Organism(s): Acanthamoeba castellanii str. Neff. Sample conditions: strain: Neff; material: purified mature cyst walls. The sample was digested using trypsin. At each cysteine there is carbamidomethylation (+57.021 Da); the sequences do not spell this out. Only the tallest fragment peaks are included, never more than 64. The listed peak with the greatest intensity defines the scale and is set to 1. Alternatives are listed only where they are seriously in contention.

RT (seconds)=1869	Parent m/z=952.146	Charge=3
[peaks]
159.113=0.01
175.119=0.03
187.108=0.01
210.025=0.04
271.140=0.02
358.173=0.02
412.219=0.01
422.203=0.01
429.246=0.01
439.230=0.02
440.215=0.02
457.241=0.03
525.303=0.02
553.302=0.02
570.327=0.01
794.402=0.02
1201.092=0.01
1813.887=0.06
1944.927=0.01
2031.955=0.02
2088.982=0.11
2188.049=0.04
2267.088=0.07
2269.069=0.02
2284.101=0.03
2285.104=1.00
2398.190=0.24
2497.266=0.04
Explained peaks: 2285.10 (y21), 2398.19 (y22), 2088.98 (y19), 2267.09 (y21-H2O), 1813.89 (y16), 2188.05 (y20), 2497.27 (y23), 457.24 (b5), 175.12 (y1), 440.22 (b5-NH3), 271.14 (int VGN), 439.23 (b5-H2O), 2031.96 (y18), 358.17 (b4), 553.30 (b6-NH3), 794.40 (y14++), 1944.93 (y17), 570.33 (b6), 159.11 (a2), 187.11 (b2), 429.25 (a5)
Ranking:
#1 SVGNVLPVGSMPEGTIICNVETRPGDR: 90%
Chemical formula: C119H200N36O41S2; Explained intensity: 92%; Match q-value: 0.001; Source protein: 60S ribosomal protein L2 (ACA1_265570, L8H292); Location: 97-123; Observed mass: 2853.416 Da; Termini: one end was not made by the enzyme; Order not shown by the fragments: S1-V2, G3-N4, P12-E13, G14-D26